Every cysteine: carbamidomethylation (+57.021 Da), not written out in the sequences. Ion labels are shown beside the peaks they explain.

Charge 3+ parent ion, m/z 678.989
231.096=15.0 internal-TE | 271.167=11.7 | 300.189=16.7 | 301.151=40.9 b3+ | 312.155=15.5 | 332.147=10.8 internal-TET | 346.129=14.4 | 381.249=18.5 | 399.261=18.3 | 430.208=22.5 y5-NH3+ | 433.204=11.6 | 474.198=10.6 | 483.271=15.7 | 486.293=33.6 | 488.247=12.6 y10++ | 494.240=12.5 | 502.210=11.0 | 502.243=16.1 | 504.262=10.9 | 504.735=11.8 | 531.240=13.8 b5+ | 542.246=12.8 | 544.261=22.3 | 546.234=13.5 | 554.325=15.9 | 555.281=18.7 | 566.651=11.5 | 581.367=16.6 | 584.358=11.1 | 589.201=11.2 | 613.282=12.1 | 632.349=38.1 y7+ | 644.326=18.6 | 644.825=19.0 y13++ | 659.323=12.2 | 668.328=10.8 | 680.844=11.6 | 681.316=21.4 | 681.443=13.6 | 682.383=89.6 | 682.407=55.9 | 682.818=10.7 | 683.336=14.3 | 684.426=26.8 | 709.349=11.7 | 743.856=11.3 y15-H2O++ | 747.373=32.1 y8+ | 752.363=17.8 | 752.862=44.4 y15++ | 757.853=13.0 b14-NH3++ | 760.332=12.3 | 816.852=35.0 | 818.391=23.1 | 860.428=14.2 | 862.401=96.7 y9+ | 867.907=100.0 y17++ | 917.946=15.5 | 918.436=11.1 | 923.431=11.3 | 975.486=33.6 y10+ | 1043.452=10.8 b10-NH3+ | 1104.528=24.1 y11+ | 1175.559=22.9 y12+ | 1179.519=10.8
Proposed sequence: SNVTETDIAEIN(deam)DKGGSGAR
Chance of being right: 99%
Modified residues: deamidation on N12; Chemical formula: C81H135N25O36; Theoretical neutral mass: 2033.9502 Da; Measured neutral mass: 2033.945 Da; Order not shown by the fragments: S1-V3, T4-E5, T6-D7, K14-R20

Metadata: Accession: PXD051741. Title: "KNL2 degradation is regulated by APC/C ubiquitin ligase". Taxon: Arabidopsis thaliana. The sample: extract: IgG bead affinity purification, in-gel tryptic digest. Proteins were cut into peptides with trypsin. MS used: maXis.